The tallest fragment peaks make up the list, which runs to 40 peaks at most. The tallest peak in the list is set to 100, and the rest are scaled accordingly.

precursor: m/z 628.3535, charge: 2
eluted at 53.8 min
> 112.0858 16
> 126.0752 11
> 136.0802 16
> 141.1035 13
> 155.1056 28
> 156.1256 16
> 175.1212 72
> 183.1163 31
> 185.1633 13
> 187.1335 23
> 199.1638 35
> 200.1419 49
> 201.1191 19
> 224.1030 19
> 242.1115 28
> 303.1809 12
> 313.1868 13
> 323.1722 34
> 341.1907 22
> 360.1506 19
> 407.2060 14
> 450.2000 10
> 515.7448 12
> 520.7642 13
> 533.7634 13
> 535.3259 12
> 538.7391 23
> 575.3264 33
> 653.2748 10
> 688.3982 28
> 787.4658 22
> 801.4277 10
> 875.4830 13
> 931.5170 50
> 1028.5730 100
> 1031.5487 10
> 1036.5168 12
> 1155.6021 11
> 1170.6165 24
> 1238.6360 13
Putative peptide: NLPGSVIVVSDR
Confidence: highly likely
Other candidates: -
Mods: none
Molecular formula: C54H94N16O18
Monoisotopic mass: 1254.6932 Da
Error: -0.6 ppm
Share of listed intensity explained: 44%
Backbone bonds with an ion: 5 of 11
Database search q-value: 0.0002
Source protein: Molybdopterin biosynthesis enzymes (Cgl1191, Q8NR66)
Protein positions: 8-19
Species: Corynebacterium glutamicum
Neutral mass: 1254.692 Da
Order taken from the database: N1-L2, G4-S5, I7-D11
Interpreted peaks: 112.0858 = immonium R-NH3; 175.1212 = y1; 200.1419 = a2; 224.1030 = internal PGS-H2O; 242.1115 = internal PGS; 360.1506 = y3-NH3; 688.3982 = y6; 787.4658 = y7; 931.5170 = y9; 1028.5730 = y10

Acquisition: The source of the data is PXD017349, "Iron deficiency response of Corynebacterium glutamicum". Origin (species): Corynebacterium glutamicum ATCC 13032. Experimental condition: strain: ATCC 13032; genotype: wild type; material: cells; medium: glucose minimal medium; time: late exponential phase; treatment: regular iron; dose: 36 µM iron. Protein digestion was performed with trypsin. Spectra were acquired on TripleTOF 6600.